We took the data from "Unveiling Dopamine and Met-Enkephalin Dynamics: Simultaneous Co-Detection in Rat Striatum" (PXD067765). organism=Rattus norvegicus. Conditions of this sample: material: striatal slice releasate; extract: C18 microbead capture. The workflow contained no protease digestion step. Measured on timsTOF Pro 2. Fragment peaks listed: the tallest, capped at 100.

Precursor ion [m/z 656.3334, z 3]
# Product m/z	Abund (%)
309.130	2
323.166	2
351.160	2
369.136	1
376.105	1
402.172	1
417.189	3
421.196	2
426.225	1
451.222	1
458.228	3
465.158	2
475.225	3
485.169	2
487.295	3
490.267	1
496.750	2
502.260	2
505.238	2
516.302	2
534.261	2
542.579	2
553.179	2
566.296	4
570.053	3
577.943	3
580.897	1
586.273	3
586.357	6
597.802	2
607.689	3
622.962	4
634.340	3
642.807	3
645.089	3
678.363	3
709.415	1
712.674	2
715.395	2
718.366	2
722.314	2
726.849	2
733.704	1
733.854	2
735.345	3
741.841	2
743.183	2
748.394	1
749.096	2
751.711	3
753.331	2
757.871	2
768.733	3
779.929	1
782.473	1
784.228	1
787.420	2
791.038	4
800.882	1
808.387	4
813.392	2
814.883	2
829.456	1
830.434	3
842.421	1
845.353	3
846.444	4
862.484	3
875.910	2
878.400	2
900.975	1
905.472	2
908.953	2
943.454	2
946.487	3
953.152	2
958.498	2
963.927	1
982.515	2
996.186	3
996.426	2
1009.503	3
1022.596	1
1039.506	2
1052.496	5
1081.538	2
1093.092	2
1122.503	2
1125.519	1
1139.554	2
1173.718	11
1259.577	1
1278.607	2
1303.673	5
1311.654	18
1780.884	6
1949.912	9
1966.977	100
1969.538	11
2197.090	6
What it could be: {"ADDFRLKYENEVALRQ": "90%"}
Formula: C86H135N25O28
Theoretical neutral mass: 1965.9908 Da
Precursor error: -6.3 ppm
Share of listed intensity explained: 37%
Peak identities: [(351.160, "b6-NH3²⁺"), (487.295, "y4"), (496.750, "b8-NH3²⁺"), (505.238, "b8²⁺"), (586.357, "y5"), (715.395, "y6"), (718.366, "b6"), (829.456, "y7"), (846.444, "b7"), (958.498, "y8"), (1009.503, "b8"), (1780.884, "y14"), (1966.977, "precursor")]